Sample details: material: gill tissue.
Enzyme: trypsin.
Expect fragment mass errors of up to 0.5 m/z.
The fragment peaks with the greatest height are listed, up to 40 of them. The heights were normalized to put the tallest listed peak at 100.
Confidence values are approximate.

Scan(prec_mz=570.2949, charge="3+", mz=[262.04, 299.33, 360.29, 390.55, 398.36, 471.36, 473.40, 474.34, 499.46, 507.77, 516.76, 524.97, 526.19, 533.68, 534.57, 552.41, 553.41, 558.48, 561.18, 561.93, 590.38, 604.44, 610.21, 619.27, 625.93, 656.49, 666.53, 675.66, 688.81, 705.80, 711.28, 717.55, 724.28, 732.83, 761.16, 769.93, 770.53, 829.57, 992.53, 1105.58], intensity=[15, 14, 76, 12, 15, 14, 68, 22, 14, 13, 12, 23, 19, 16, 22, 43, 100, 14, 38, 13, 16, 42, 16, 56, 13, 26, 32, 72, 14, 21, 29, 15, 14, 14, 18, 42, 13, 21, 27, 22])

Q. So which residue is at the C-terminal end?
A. R (arginine).

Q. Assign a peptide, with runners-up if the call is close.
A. AVQVTDGSAYLMLANR
Probability: 0.99

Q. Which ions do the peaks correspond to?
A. 360.29 -> y3, 473.40 -> y4, 604.44 -> y5, 717.55 -> y6, 656.49 -> y12^2+, 705.80 -> y13^2+, 769.93 -> y14^2+, 299.33 -> b3, 398.36 -> b4, 499.46 -> b5, 829.57 -> b9, 992.53 -> b10, 1105.58 -> b11, 553.41 -> b11^2+, 619.27 -> b12^2+, 675.66 -> b13^2+, 711.28 -> b14^2+, 761.16 -> y14-18^2+, 666.53 -> b13-18^2+, 471.36 -> a5, 474.34 -> y4 iso1